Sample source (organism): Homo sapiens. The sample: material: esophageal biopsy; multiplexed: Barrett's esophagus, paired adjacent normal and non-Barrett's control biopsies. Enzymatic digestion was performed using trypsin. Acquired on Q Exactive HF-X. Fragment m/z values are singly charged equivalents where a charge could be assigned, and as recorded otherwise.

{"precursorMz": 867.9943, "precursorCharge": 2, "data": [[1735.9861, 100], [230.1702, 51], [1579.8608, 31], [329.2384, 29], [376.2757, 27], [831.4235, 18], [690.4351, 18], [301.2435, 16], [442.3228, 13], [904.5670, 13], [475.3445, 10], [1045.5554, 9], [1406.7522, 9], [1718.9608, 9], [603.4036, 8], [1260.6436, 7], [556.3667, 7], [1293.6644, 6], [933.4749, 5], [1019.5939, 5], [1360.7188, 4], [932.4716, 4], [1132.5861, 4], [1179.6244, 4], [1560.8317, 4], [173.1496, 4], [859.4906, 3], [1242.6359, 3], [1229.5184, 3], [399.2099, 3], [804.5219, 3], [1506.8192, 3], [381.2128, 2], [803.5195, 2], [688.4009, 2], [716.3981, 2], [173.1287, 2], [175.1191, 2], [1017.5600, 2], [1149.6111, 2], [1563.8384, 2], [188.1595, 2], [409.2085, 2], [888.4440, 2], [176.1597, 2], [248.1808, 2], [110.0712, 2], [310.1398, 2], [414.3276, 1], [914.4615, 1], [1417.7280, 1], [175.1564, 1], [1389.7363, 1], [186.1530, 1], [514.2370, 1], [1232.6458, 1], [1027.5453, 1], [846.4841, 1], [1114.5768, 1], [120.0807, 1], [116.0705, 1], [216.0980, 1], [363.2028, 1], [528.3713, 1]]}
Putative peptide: (+229.16)-VLNC(+57.02)DTISQVK(+229.16) (0.99)
Mods: a TMT 6/10/11-plex tag on the N-terminus, carbamidomethylation on C4 and a TMT 6/10/11-plex tag on K11 | Molecular formula: C69[13C]8H133N17[15N]2O23S | Explained intensity: 59% | Cleavages seen: 10 of 10 | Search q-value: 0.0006 | Source protein: Plexin-B2 (PLXNB2, O15031)
Fragment annotation:
y1 +K(+229.16) 376.2757
y2 +V 475.3445
y3 +Q 603.4036
y4 +S 690.4351
y5 +I 803.5195
y6 +T 904.5670
y7 +D 1019.5939
y8 +C(+57.02) 1179.6244
y9 +N 1293.6644
y10 +L 1406.7522
b1 +(+229.16)-V 329.2384
b2 +L 442.3228
b3 +N 556.3667
b4 +C(+57.02) 716.3981
b5 +D 831.4235
b6 +T 932.4716
b7 +I 1045.5554
b8 +S 1132.5861
b9 +Q 1260.6436
y10-NH3 1389.7363
b6-H2O 914.4615
b7-H2O 1027.5453
b8-H2O 1114.5768
b9-H2O 1242.6359
a1 301.2435
a2 414.3276
a3 528.3713
a4 688.4009
a7 1017.5600
a9 1232.6458
internal SQ 216.0980
whole tag 230.1702
b6 isotope 933.4749